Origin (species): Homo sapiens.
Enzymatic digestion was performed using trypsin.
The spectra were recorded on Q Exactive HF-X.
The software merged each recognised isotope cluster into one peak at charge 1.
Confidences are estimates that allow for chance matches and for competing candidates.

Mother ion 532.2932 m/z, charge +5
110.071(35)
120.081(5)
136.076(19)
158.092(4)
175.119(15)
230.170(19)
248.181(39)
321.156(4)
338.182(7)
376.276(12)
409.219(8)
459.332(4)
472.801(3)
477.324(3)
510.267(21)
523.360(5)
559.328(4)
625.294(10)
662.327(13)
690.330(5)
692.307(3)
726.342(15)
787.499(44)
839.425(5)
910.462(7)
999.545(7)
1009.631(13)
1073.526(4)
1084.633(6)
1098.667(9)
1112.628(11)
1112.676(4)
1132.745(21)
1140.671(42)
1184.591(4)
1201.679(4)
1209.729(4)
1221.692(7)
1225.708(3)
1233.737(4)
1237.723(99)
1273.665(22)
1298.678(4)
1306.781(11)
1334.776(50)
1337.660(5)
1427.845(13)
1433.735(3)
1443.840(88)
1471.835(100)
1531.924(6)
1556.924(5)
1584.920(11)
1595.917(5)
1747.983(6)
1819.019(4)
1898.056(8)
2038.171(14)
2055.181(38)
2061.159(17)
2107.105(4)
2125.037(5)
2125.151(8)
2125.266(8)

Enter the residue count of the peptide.
18 residues in total.

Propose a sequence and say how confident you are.
[+229.1629]-K[+229.1629]RHEMPPHIYAITDTAYR (almost certain, 99%)

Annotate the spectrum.
1471.835: b8, 1237.723: b6, 1443.840: a8, 1334.776: b7, 1140.671: b5, 110.071: imm. H, 510.267: y4, 136.076: imm. Y, 230.170: whole tag, 175.119: y1, 726.342: y6, 1009.631: b4, 1584.920: b9, 1306.781: a7, 625.294: y5, 409.219: y3, 910.462: y8, 338.182: y2, 1747.983: b10, 839.425: y7, 1556.924: a9, 1209.729: a6, 321.156: y2-NH3, 1819.019: b11, 158.092: y1-NH3, 1073.526: y9, 1112.676: a5

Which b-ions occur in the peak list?
b4, b5, b6, b7, b8, b9, b10 and b11.

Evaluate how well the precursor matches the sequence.
Theory gives m/z 532.2935; the error is then -0.7 ppm.

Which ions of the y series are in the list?
y1, y2, y3, y4, y5, y6, y7, y8 and y9.

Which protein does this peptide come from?
Myosin-9 (MYH9, P35579), residues 142 to 159.